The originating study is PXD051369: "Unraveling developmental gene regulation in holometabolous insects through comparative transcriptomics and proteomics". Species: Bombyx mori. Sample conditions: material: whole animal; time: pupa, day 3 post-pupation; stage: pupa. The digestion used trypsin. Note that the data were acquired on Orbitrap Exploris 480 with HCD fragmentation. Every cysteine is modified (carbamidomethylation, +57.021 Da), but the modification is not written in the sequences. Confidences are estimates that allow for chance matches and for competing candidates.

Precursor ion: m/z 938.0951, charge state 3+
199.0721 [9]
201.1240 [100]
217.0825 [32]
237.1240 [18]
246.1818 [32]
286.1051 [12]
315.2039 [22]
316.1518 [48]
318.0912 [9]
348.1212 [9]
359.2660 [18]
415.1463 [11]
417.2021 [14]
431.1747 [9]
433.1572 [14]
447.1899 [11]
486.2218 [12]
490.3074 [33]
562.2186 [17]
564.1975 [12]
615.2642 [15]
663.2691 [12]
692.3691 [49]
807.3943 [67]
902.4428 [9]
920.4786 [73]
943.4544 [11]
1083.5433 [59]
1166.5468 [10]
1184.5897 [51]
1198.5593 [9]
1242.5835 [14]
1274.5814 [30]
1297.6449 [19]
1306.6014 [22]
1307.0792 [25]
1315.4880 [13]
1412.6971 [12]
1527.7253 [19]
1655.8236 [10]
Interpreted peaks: 199.0721: internal DT-18; 201.1240: b2; 217.0825: internal DT; 246.1818: y2; 316.1518: b3; 359.2660: y3; 417.2021: b4; 433.1572: internal DTSE; 447.1899: internal SDML; 486.2218: b5-18; 490.3074: y4; 615.2642: b6-18; 692.3691: y6; 807.3943: y7; 920.4786: y8; 1083.5433: y9; 1184.5897: y10; 1412.6971: y12; 1527.7253: y13; 1655.8236: y14
Leading candidate: TVDTSEM(ox)VM(ox)MKDDLTYLDSDMLVK (0.40); alternatively TVDTSEMVM(ox)M(ox)KDDLTYLDSDMLVK (0.35); alternatively TVDTSEM(ox)VMM(ox)KDDLTYLDSDMLVK (0.25)
The peaks do not settle the modification site.
Measured neutral mass: 2811.263 Da